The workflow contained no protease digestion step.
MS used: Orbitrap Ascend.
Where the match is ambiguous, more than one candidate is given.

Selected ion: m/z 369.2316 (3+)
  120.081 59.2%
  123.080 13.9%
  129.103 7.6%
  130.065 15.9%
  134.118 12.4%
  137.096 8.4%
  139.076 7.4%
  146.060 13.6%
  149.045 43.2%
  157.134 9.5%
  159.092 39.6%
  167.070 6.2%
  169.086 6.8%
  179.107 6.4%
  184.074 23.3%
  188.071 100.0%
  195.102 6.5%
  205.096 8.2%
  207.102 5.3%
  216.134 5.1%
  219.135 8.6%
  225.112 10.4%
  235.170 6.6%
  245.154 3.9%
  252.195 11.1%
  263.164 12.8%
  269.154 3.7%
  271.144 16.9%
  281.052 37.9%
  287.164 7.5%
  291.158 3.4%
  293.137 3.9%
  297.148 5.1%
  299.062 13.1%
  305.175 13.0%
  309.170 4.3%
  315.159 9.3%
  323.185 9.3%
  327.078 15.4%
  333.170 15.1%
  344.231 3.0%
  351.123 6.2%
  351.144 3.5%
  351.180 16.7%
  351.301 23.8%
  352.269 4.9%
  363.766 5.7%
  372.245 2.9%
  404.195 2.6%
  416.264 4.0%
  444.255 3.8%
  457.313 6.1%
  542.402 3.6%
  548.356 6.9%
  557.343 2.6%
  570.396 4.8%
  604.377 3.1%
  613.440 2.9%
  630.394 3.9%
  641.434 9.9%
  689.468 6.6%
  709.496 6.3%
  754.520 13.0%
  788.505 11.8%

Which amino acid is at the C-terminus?
Tryptophan, W.

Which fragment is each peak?
120.081 Imm-F; 159.092 Imm-W; 754.520 b7; 641.434 b6; 205.096 y1; 457.313 b4; 216.134 b2; 570.396 b5; 542.402 a5; 344.231 b3; 613.440 a6

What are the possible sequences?
KSKLIALFW
ID confidence: very strong, 99%